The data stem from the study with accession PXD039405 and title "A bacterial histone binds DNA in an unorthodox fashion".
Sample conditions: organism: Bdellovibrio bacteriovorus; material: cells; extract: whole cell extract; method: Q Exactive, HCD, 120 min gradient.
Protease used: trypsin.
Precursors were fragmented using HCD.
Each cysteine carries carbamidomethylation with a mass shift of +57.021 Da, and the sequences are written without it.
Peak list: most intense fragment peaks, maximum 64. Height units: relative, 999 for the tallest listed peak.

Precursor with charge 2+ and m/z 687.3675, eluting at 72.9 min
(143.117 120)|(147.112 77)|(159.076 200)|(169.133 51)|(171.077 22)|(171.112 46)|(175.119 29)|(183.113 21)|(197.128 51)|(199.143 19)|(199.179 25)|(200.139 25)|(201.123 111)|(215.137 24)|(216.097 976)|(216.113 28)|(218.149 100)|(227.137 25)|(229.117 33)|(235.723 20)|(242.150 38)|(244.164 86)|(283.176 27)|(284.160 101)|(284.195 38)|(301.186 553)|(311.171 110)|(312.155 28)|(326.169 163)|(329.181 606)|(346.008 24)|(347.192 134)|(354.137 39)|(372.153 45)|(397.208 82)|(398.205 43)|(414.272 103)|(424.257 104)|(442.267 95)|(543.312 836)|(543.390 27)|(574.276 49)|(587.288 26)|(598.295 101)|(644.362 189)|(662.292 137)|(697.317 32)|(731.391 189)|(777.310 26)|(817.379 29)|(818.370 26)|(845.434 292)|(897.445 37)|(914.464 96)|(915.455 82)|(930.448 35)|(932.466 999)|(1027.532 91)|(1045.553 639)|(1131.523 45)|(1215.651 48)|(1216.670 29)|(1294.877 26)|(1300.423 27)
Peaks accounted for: {"143.117": "int(GL-CO)", "147.112": "y1", "159.076": "b2", "169.133": "int(PV-CO)", "171.112": "int(GL)", "197.128": "int(PV)", "200.139": "y2-H2O", "201.123": "y2-NH3", "216.097": "b3", "218.149": "y2", "229.117": "int(VE)", "242.150": "int(AGL)", "284.195": "int(GLL)", "301.186": "a4", "311.171": "b4-H2O", "326.169": "int(PVE)", "329.181": "b4", "347.192": "y3", "397.208": "int(PVEA)", "414.272": "a5", "424.257": "b5-H2O", "442.267": "b5", "543.312": "y5", "644.362": "y6", "731.391": "y7", "845.434": "y8", "932.466": "y9", "1027.532": "b11", "1045.553": "y10", "1215.651": "y12"}
Likeliest peptide: SAGLLSNSTPVEAK, 99%
Theoretical neutral mass: 1372.7198 Da
Intensity explained: 83%
Cleavages seen: 11 of 13
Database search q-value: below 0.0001
Organism: Bdellovibrio bacteriovorus